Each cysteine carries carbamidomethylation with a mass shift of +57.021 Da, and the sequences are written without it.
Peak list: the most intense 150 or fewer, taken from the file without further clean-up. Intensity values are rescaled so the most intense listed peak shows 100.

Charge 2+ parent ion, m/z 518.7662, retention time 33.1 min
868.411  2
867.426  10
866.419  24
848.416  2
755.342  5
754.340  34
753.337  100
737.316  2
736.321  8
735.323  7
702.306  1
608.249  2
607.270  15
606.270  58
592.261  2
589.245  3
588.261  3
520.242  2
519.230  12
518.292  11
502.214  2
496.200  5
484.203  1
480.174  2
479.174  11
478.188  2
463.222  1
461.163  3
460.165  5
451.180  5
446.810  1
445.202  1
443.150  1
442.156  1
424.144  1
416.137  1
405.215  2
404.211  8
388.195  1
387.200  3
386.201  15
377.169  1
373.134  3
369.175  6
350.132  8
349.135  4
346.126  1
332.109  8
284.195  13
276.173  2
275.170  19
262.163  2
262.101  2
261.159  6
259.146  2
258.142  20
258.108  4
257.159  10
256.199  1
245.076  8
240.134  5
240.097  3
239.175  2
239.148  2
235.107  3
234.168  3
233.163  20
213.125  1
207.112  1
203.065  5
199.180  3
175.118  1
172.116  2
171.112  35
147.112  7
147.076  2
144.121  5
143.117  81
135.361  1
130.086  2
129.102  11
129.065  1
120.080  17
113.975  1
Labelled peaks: 147.112 y1, 275.170 y2, 404.211 y3, 606.270 y5, 753.337 y6, 377.169 y6++, 866.419 y7, 171.112 b2, 284.195 b3, 129.102 y1-H2O, 130.086 y1-NH3, 257.159 y2-H2O, 258.142 y2-NH3, 386.201 y3-H2O, 502.214 y4-NH3, 588.261 y5-H2O, 589.245 y5-NH3, 735.323 y6-H2O, 848.416 y7-H2O, 143.117 a2, 256.199 a3, 203.065 internal SD, 207.112 internal FS-CO, 233.163 internal IF-CO, 235.107 internal FS, 240.097 internal EQ-H2O, 245.076 internal DE, 258.108 internal EQ, 261.159 internal IF, 332.109 internal SDE, 350.132 internal FSD, 373.134 internal DEQ, 460.165 internal SDEQ, 479.174 internal FSDE, 120.080 Imm-F, 144.121 a2 M+1, 172.116 b2 M+1, 234.168 internal IF-CO M+1, 259.146 y2-NH3 M+1, 262.163 internal IF M+1, 276.173 y2 M+1, 405.215 y3 M+1, 480.174 internal FSDE M+1, 607.270 y5 M+1, 754.340 y6 M+1, 755.342 y6 M+2, 867.426 y7 M+1
Interpretation: GLIFSDEQK (prob. 99%)
Mass error: -5.6 ppm; Backbone bonds with an ion: 6 of 8; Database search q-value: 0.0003; Neutral mass: 1035.518 Da

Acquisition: The digest was prepared with trypsin. For these measurements the instrument was Orbitrap Exploris 480 and fragmentation was done by HCD.